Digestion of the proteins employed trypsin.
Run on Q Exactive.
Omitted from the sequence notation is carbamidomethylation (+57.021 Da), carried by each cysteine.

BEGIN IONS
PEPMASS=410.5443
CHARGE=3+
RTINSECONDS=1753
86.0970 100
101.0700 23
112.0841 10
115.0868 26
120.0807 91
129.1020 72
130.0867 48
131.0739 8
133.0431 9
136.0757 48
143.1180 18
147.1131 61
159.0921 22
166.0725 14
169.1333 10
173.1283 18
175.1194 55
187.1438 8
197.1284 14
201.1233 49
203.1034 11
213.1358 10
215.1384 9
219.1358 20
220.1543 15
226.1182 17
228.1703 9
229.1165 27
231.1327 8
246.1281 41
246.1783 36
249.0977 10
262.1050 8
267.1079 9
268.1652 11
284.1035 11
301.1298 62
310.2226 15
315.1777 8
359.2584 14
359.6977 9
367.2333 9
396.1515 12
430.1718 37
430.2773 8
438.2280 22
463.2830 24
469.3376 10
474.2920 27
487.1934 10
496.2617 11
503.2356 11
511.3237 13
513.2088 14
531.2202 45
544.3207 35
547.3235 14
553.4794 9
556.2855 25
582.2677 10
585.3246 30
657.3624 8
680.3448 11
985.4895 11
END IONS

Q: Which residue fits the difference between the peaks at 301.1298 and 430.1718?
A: A residue mass of 129.0426, that of glutamate (E), matches the observed gap of 129.0420.

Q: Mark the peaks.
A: [(147.1131, "y1 +K"), (246.1783, "y2 +V"), (474.2920, "y4 +DI"), (301.1298, "b2 +YH"), (430.1718, "b3 +E"), (531.2202, "b4 +T"), (129.1020, "y1-H2O"), (130.0867, "y1-NH3"), (228.1703, "y2-H2O"), (585.3246, "y5-NH3"), (513.2088, "b4-H2O"), (86.0970, "immonium L/I"), (101.0700, "immonium Q"), (136.0757, "immonium Y")]

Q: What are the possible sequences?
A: YHETPQDIVK (very strong, 99%)

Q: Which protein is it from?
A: Plastid ribosomal protein S21 (LOC112287790, A9RWC0, Physcomitrium patens), residues 117 to 126; it is shared, with other genes numbering 1.

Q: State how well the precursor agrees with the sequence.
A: Expected m/z 410.5435; deviation +1.8 ppm.